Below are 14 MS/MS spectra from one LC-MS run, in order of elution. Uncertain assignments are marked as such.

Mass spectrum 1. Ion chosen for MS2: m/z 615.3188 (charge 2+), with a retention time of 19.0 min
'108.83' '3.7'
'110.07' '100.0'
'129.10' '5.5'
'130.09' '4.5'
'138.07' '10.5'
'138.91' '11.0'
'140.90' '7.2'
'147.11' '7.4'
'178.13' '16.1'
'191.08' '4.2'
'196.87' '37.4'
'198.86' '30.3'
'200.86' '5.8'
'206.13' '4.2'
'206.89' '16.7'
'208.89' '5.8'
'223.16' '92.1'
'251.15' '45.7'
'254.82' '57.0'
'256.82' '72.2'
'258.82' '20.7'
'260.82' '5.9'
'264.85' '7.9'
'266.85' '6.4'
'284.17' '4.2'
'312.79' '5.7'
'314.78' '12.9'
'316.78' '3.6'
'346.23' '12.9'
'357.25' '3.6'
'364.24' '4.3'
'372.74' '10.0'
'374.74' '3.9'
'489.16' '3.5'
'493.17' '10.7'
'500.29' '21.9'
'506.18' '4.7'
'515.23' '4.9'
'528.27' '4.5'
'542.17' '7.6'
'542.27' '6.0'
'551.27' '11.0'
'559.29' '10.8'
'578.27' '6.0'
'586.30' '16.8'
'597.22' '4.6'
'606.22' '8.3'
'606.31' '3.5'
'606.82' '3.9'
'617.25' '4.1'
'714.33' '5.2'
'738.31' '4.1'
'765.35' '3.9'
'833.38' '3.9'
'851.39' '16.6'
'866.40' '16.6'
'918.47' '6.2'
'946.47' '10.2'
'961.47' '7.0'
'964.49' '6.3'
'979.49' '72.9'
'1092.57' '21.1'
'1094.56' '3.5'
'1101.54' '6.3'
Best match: HIITTQTEHK and a sodium ion in place of a proton (+21.982 Da), position not fixed by the fragments
Reliability: fairly confident, 90%
Fragment assignments:
110.07 → Imm-H
129.10 → y1-H2O
130.09 → y1-NH3
147.11 → y1
223.16 → a2
251.15 → b2
284.17 → y2
346.23 → b3-H2O
364.24 → b3
542.27 → b9 2+
606.31 → parent-H2O 2+
606.82 → parent-H2O 2+ isotope
765.35 → y6
866.40 → y7
918.47 → a8
946.47 → b8
961.47 → y8-H2O
979.49 → y8
1092.57 → y9

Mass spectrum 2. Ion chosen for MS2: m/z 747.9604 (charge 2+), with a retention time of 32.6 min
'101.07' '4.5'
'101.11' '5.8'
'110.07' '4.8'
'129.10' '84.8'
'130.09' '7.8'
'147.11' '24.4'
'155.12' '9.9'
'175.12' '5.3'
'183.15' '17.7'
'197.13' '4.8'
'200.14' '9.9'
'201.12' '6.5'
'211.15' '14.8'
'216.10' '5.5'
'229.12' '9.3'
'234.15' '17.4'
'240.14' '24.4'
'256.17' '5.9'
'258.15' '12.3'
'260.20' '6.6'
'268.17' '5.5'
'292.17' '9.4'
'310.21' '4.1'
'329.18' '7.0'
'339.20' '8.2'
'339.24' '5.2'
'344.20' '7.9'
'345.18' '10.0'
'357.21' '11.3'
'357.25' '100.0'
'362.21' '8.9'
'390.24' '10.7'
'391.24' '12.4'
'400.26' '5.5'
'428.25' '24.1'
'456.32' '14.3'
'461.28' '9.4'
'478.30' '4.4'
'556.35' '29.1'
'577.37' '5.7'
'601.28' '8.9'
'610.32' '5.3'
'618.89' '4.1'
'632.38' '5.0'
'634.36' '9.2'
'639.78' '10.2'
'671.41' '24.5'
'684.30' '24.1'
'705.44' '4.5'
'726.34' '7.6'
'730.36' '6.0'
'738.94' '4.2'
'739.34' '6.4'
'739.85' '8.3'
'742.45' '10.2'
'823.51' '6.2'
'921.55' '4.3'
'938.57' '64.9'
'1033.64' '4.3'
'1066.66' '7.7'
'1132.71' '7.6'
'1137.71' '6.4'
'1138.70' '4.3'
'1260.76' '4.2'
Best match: KEVAKPVAPIVQSK selected as M+1
Reliability: confident, 99%
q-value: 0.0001
Fragment assignments:
101.07 → Imm-Q
101.11 → a1
129.10 → y1-H2O
130.09 → y1-NH3
147.11 → y1
183.15 → int PI-CO
197.13 → int PV
200.14 → int AK
201.12 → int EV-CO
211.15 → int PI
216.10 → int QS
229.12 → int EV
234.15 → y2
240.14 → b2-H2O
258.15 → b2
268.17 → int PVA
310.21 → int PIV
339.20 → b3-H2O
344.20 → y3-H2O
345.18 → y3-NH3
357.21 → b3
362.21 → y3
400.26 → a4
428.25 → b4
461.28 → y4
478.30 → int PVAPI
556.35 → b5
577.37 → int PVAPIV
618.89 → y12 2+
671.41 → y6
738.94 → parent-NH3 2+
742.45 → y7
823.51 → b8
921.55 → y9-NH3
938.57 → y9
1033.64 → b10
1066.66 → y10
1132.71 → b11
1137.71 → y11
1260.76 → b12

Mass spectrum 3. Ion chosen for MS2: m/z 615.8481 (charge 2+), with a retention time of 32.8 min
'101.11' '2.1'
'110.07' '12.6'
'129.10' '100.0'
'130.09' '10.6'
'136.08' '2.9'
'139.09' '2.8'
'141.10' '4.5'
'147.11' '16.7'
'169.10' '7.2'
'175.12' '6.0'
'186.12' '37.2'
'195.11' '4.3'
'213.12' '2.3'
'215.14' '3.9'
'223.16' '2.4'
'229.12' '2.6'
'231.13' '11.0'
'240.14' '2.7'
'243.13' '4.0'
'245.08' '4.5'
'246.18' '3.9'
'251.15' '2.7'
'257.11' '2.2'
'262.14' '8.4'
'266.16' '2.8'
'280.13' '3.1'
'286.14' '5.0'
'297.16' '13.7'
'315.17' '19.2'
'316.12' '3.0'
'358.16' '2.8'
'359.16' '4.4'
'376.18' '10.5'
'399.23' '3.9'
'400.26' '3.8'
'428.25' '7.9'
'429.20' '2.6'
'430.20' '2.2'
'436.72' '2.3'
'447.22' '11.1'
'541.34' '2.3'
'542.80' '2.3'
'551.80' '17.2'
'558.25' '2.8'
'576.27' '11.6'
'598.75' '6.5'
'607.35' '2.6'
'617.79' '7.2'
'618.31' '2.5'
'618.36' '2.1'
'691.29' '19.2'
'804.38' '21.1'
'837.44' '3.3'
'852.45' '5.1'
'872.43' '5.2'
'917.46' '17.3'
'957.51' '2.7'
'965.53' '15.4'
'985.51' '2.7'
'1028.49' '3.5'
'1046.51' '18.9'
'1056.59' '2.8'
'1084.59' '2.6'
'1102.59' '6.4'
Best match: KHLENVEIVK with a sodium ion in place of a proton (+21.982 Da); the site is not settled
Reliability: fairly confident, 90%
Fragment assignments:
101.11 → a1
110.07 → Imm-H
129.10 → y1-H2O
130.09 → y1-NH3
147.11 → y1
246.18 → y2
266.16 → b2
436.72 → b7 2+
542.80 → b9 2+
551.80 → y9 2+
852.45 → y7
872.43 → b7
957.51 → a8
965.53 → y8
985.51 → b8
1056.59 → a9
1084.59 → b9
1102.59 → y9

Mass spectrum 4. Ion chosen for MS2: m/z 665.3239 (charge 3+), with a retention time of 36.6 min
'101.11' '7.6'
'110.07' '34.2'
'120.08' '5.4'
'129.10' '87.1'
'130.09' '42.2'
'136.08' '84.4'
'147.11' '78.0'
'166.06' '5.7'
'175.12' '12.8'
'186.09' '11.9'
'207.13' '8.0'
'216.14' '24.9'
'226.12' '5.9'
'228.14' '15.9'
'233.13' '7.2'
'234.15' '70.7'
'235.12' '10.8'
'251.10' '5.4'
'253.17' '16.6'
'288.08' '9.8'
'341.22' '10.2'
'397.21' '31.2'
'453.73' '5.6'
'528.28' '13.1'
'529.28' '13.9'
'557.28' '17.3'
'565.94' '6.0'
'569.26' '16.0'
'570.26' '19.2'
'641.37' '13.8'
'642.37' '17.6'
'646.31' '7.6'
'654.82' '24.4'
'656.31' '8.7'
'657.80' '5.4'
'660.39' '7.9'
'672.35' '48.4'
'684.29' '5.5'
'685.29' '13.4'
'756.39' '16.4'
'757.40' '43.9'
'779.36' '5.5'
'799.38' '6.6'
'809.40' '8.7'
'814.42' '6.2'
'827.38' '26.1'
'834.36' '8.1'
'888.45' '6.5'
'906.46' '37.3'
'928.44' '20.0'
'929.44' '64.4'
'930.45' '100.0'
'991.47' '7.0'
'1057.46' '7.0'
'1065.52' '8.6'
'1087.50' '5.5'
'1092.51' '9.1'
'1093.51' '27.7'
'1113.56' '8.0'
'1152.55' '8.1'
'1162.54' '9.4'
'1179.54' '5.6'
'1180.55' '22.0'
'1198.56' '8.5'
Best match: ANLHGYGNPYPHPSQGQR selected as M+1
Reliability: fairly confident, 90%
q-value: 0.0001
Fragment assignments:
110.07 → Imm-H
136.08 → Imm-Y
175.12 → y1
186.09 → b2
453.73 → y8 2+
557.28 → y5-H2O
656.31 → b6
672.35 → y6
779.36 → y14 2+
809.40 → y7
827.38 → b8
888.45 → y8-H2O
906.46 → y8
1087.50 → b10

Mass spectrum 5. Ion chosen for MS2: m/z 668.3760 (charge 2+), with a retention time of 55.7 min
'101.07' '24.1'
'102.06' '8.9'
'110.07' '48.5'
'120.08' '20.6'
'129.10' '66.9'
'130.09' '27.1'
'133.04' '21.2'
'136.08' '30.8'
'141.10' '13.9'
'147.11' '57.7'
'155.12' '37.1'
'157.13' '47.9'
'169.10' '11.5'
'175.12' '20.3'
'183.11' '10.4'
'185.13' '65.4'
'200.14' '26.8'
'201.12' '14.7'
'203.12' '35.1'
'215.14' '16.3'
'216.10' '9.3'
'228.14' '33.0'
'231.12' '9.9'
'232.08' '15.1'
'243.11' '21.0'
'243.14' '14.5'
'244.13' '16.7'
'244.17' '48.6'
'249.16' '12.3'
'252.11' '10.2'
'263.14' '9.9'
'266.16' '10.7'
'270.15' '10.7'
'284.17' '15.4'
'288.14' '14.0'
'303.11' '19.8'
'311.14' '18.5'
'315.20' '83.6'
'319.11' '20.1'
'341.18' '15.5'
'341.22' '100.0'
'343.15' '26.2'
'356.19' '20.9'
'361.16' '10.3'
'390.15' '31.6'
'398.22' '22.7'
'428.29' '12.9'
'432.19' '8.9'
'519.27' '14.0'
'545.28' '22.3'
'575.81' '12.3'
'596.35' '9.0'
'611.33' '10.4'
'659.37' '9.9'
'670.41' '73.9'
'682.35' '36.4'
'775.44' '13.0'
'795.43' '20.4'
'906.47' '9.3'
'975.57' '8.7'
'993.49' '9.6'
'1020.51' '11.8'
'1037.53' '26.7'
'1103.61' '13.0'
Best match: LAINQLHFNHK selected as M+1
Reliability: confident, 99%
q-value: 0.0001
Fragment assignments:
101.07 → Imm-Q
110.07 → Imm-H
120.08 → Imm-F
129.10 → y1-H2O
130.09 → y1-NH3
147.11 → y1
157.13 → a2
185.13 → b2
266.16 → y2-H2O
284.17 → y2
356.19 → int INQ
398.22 → y3
519.27 → y8 2+
545.28 → y4
575.81 → y9 2+
611.33 → y10 2+
659.37 → parent-NH3 2+
682.35 → y5
795.43 → y6
906.47 → y7-NH3
1020.51 → y8-NH3
1037.53 → y8

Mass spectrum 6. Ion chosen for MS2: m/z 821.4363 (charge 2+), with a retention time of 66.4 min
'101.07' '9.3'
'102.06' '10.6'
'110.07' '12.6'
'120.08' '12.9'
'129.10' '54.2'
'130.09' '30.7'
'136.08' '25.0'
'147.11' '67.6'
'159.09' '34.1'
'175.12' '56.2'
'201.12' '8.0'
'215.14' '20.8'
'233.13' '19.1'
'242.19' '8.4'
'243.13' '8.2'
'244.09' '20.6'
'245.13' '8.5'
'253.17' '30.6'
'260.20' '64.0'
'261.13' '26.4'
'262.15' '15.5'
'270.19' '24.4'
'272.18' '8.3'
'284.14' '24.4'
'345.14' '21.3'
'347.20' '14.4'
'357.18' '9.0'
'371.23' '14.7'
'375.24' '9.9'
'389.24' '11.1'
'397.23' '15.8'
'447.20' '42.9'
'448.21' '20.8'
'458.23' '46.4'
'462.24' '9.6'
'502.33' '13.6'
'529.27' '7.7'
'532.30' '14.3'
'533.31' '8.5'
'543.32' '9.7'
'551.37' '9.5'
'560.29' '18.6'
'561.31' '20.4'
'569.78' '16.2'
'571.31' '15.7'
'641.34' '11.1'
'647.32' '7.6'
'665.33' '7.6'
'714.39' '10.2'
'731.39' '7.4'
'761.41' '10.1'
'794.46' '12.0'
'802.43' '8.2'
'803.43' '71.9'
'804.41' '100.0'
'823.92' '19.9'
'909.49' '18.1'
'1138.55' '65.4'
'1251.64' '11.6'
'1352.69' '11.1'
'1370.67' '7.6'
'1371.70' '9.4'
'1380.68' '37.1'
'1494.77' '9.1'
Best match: IRPAIQDDGGDIELK selected as M+2
Reliability: fairly confident, 90%
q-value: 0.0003
Fragment assignments:
101.07 → Imm-Q
102.06 → Imm-E
129.10 → y1-H2O
130.09 → y1-NH3
147.11 → y1
242.19 → y2-H2O
253.17 → b2-NH3
260.20 → y2
270.19 → b2
371.23 → y3-H2O
389.24 → y3
502.33 → y4
551.37 → b5
569.78 → b11 2+
731.39 → y7
794.46 → b7
909.49 → b8
1138.55 → b11
1251.64 → b12
1352.69 → y13-H2O
1380.68 → b13

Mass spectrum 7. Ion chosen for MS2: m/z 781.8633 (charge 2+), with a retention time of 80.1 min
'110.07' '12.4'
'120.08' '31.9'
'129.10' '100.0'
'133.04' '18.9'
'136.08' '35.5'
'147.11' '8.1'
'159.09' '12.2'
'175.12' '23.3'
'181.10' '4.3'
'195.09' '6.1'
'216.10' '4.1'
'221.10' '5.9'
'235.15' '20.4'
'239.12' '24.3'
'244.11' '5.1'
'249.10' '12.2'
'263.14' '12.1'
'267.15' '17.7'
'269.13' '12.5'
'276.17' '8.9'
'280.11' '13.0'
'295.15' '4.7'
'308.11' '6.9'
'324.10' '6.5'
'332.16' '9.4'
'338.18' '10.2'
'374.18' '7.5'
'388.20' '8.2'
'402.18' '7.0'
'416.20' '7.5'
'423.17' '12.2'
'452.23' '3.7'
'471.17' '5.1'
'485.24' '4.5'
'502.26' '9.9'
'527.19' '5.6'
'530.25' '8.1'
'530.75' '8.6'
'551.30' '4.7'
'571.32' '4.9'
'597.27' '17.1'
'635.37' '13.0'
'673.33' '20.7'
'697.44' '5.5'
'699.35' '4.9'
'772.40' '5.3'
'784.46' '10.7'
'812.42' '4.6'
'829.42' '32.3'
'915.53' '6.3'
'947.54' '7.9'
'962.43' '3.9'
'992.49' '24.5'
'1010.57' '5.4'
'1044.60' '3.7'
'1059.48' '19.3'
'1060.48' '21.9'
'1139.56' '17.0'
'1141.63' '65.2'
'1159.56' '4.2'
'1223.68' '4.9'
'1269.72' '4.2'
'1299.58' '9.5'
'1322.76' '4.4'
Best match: VYC[Carbamidomethyl]FYGVGNPTER selected as M+1
Reliability: confident, 99%
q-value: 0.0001
Fragment assignments:
120.08 → Imm-F
133.04 → Imm-C(cam)
136.08 → Imm-Y
175.12 → y1
235.15 → a2
263.14 → b2
269.13 → int GNP
423.17 → b3
471.17 → int YC[Carbamidomethyl]F
485.24 → y4-NH3
502.26 → y4
673.33 → y6
772.40 → y7
829.42 → y8
992.49 → y9
1139.56 → y10
1299.58 → y11

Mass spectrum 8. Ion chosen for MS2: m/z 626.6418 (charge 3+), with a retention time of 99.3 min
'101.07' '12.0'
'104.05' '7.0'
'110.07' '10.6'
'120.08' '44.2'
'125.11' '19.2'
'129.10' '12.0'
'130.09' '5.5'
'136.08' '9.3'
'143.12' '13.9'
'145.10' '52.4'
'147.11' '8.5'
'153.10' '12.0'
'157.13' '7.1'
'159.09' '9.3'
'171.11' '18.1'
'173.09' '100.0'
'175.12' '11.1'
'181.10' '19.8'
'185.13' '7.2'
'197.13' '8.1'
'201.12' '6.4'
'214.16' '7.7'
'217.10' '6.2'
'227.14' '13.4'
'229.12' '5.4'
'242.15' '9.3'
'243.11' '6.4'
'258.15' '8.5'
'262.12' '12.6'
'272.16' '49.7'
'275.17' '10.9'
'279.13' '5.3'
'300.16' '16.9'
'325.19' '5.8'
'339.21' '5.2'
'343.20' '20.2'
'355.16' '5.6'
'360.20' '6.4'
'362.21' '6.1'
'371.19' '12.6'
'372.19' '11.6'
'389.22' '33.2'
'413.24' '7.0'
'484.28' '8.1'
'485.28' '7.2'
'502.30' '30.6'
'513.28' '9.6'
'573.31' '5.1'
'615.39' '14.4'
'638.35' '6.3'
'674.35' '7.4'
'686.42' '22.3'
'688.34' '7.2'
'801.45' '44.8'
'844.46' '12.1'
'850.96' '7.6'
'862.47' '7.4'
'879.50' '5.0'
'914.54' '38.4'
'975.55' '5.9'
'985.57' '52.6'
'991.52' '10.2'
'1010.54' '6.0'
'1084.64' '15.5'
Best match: LDNAVWTNQFDNVANR selected as M+1
Reliability: tentative, 60%
Other contenders: something else [tentative, 40%]
Fragment assignments:
101.07 → Imm-Q
120.08 → Imm-F
159.09 → Imm-W
175.12 → y1
201.12 → a2
229.12 → b2
360.20 → y3
573.31 → y5
688.34 → y6

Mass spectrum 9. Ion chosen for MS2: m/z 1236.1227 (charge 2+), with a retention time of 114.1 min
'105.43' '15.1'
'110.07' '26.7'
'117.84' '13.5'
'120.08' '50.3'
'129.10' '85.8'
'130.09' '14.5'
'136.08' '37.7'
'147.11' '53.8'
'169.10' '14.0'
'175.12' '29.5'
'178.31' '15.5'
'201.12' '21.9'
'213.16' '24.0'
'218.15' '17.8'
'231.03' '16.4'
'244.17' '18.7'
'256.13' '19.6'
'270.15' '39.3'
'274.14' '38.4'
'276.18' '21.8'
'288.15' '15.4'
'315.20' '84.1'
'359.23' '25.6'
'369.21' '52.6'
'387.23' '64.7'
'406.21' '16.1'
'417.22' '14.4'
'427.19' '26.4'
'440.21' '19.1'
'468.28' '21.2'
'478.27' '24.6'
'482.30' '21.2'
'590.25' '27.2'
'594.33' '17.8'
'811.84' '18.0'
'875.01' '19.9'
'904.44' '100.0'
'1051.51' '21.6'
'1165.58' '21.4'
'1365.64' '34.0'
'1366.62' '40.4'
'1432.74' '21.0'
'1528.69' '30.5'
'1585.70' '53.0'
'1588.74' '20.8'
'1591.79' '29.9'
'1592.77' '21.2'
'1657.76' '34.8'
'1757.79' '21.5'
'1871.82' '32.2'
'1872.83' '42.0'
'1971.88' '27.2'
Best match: ISSVLVN[Deamidated]TAGYAENFPAEEYPAK
Reliability: leaning, 65%
Other contenders: ISSVLVNTAGYAENFPAEEYPAK selected as M+1 [doubtful, 25%]
Either deamidation, or the instrument picked a heavier isotope.
Fragment assignments (best match):
120.08 → Imm-F
129.10 → y1-H2O
130.09 → y1-NH3
136.08 → Imm-Y
147.11 → y1
169.10 → int PA
201.12 → b2
213.16 → int VL
218.15 → y2
256.13 → int SSV-H2O
270.15 → b3-H2O
274.14 → int SSV
288.15 → b3
315.20 → y3
359.23 → a4
369.21 → b4-H2O
387.23 → b4
427.19 → int PAEE
478.27 → y4
482.30 → b5-H2O
590.25 → int PAEEY
904.44 → y8
1051.51 → y9
1365.64 → y12
1528.69 → y13
1757.79 → y16
1872.83 → y17
1971.88 → y18

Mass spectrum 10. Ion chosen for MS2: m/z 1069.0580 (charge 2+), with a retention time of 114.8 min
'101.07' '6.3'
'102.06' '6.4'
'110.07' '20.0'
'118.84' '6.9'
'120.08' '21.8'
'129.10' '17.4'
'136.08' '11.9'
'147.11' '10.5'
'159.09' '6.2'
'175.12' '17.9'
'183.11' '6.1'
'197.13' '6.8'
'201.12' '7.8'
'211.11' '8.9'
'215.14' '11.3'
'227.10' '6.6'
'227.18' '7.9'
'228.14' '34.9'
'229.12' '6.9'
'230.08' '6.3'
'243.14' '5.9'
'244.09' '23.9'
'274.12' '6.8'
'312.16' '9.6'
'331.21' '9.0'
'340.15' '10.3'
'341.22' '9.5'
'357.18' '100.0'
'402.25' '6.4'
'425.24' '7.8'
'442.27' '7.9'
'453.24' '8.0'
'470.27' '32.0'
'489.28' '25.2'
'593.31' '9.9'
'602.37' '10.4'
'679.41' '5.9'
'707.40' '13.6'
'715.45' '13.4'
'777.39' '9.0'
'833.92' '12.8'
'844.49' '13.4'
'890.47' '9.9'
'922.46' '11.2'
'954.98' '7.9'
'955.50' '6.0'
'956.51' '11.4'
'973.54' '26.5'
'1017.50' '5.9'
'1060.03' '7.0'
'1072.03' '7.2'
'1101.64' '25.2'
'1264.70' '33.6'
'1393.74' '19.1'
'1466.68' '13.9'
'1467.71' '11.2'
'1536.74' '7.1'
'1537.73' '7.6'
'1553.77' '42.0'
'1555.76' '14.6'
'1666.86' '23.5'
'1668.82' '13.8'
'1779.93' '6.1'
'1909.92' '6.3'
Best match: INEILC[Carbamidomethyl]EYKEELISAGVR selected as M+1
Reliability: confident, 99%
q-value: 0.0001
Fragment assignments:
102.06 → Imm-E
136.08 → Imm-Y
175.12 → y1
183.11 → int IS-H2O
201.12 → int IS
211.11 → b2-NH3
215.14 → int EI-CO
227.18 → int IL
228.14 → b2
243.14 → int EI
244.09 → int NE
274.12 → int LC[Carbamidomethyl]
331.21 → y3
340.15 → b3-NH3
357.18 → b3
402.25 → y4
453.24 → b4-NH3
470.27 → b4
489.28 → y5
602.37 → y6
715.45 → y7
777.39 → y13 2+
844.49 → y8
890.47 → y15 2+
954.98 → y16 2+
956.51 → y9-NH3
973.54 → y9
1101.64 → y10
1264.70 → y11
1393.74 → y12
1536.74 → y13-NH3
1537.73 → y13-NH3 isotope
1553.77 → y13
1666.86 → y14
1779.93 → y15

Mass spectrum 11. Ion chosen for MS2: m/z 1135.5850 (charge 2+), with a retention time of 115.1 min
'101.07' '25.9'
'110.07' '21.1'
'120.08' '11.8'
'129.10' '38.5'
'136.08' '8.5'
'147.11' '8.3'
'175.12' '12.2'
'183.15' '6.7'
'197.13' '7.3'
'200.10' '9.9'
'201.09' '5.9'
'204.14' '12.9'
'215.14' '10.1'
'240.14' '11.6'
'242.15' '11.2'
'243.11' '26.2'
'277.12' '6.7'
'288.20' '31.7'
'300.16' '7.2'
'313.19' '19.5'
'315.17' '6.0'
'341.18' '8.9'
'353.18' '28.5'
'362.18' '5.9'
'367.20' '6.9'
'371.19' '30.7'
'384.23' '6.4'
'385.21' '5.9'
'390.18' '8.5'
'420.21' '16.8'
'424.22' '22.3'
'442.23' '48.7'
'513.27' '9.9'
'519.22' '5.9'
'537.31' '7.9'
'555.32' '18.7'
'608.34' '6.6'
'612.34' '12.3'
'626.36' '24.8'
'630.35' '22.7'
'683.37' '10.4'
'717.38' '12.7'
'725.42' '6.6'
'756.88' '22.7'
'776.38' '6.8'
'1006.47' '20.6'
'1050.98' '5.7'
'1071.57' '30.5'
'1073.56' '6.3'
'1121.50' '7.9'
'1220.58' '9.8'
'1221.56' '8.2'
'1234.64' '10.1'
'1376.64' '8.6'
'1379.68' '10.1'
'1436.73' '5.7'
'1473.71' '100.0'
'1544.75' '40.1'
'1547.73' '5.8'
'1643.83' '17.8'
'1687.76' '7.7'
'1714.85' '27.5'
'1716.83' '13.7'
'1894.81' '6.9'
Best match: EIQAIAVAPGVVDTEMQNDIR selected as M+1
Reliability: confident, 99%
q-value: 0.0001
Fragment assignments:
101.07 → Imm-Q
175.12 → y1
200.10 → int QA
215.14 → a2
242.15 → int IQ
243.11 → int QN
288.20 → y2
313.19 → int IQA
353.18 → b3-H2O
371.19 → b3
384.23 → int QAIA
424.22 → b4-H2O
442.23 → b4
537.31 → b5-H2O
555.32 → b5
608.34 → b6-H2O
626.36 → b6
725.42 → b7
776.38 → y6
1006.47 → y8
1121.50 → y9
1376.64 → y12
1473.71 → y13
1544.75 → y14
1714.85 → y16

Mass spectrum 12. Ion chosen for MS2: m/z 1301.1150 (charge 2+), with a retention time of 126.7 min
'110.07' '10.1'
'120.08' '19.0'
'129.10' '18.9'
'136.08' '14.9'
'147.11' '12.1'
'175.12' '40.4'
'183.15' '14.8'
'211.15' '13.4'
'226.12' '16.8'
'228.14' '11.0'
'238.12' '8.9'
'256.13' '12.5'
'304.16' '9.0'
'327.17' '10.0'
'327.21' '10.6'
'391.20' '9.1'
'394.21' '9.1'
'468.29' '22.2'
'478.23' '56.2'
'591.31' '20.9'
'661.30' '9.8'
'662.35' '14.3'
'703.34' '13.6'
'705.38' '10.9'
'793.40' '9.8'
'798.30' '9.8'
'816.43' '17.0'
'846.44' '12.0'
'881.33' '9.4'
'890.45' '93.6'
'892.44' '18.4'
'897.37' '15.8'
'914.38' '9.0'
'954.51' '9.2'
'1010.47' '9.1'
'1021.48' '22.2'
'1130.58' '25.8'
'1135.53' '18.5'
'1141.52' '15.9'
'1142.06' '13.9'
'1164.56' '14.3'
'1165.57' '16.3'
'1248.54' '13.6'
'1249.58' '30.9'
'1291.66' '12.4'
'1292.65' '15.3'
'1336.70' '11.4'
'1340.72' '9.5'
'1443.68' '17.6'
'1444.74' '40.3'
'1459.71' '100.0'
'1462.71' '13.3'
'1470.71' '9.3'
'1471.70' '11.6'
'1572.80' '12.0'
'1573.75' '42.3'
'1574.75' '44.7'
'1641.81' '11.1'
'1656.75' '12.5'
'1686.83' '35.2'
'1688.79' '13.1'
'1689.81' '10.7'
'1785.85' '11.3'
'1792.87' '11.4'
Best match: LNNDNDEVLNPLNNMPMAISSER selected as M+1
Reliability: confident, 99%
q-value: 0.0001
Fragment assignments:
175.12 → y1
183.15 → int PL-CO
211.15 → int PL
228.14 → b2
304.16 → y2
327.21 → int VLN
391.20 → y3
478.23 → y4
591.31 → y5
662.35 → y6
793.40 → y7
798.30 → b7-NH3
890.45 → y8
897.37 → b8-NH3
914.38 → b8
1021.48 → y9
1135.53 → y10
1141.52 → b10
1249.58 → y11
1459.71 → y13
1573.75 → y14
1574.75 → y14 isotope
1686.83 → y15

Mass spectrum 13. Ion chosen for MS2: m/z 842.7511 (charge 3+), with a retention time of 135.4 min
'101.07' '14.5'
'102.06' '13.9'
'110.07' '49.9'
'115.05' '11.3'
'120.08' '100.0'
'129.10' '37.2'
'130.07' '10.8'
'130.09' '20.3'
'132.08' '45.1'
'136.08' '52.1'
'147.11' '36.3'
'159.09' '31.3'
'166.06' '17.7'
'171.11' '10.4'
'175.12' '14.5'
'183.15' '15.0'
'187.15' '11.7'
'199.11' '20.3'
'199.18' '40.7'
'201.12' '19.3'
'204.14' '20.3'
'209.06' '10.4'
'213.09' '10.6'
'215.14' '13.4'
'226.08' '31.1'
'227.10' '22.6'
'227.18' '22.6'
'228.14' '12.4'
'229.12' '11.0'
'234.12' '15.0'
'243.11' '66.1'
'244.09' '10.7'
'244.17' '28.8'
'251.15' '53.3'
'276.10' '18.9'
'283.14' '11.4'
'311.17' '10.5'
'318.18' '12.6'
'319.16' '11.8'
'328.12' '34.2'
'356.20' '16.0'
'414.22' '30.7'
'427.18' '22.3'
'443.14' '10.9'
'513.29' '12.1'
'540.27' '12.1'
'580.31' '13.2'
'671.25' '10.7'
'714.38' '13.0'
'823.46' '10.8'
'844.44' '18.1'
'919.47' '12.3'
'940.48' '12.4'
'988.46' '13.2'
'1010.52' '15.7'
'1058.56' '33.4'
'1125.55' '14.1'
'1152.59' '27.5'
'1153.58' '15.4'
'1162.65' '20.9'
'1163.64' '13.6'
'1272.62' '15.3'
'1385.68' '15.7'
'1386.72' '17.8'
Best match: NQIEDPDDVILFDVDNHLIDGK selected as M+2
Reliability: fairly confident, 90%
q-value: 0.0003
Fragment assignments:
101.07 → Imm-Q
102.06 → Imm-E
110.07 → Imm-H
120.08 → Imm-F
129.10 → y1-H2O
130.09 → y1-NH3
147.11 → y1
204.14 → y2
226.08 → b2-NH3
243.11 → b2
319.16 → y3
328.12 → int DPD
356.20 → b3
427.18 → int PDDV
443.14 → int DPDD
540.27 → int PDDVI
1010.52 → y9
1125.55 → y10
1272.62 → y11
1385.68 → y12

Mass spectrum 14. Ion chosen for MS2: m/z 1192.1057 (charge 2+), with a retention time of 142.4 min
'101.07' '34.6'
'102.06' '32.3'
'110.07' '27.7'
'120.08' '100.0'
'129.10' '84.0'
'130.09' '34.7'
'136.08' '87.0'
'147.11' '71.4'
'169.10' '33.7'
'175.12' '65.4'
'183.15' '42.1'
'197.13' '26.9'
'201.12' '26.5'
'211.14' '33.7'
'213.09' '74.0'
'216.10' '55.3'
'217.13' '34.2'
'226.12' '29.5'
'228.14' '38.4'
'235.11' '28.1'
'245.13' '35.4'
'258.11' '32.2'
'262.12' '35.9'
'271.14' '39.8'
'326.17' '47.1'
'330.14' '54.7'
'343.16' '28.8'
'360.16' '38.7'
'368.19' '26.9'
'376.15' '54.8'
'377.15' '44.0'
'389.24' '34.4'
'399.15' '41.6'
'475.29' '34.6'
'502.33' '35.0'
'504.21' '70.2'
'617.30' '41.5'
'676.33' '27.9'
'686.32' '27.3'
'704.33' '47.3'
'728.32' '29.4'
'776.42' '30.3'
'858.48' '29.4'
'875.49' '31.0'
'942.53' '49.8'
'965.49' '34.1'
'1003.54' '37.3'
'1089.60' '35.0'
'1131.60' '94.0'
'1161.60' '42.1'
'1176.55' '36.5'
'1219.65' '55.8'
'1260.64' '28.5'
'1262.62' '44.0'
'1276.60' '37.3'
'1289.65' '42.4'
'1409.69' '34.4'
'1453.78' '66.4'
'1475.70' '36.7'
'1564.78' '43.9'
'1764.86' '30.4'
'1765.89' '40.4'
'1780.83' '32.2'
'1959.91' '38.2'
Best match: IPDYQSLFQQESSINEIIEK selected as M+2
Reliability: confident, 99%
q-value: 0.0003
Fragment assignments:
101.07 → Imm-Q
102.06 → Imm-E
120.08 → Imm-F
129.10 → y1-H2O
130.09 → y1-NH3
136.08 → Imm-Y
147.11 → y1
183.15 → a2
211.14 → b2
326.17 → b3
376.15 → int PDY
389.24 → y3
502.33 → y4
504.21 → int PDYQ
617.30 → b5
686.32 → b6-H2O
704.33 → b6
858.48 → y7
1161.60 → y10
1289.65 → y11
1564.78 → y13

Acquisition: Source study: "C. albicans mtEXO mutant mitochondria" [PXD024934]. Taxonomy: Candida albicans. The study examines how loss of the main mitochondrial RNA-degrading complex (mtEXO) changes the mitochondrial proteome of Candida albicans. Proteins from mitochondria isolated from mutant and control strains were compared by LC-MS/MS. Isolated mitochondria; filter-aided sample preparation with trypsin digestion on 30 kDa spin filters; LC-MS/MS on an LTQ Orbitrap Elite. Experimental condition: material: isolated mitochondria; extract: FASP trypsin digest. Cleavage enzyme: trypsin. Instrument = LTQ Orbitrap Elite; fragmentation = HCD.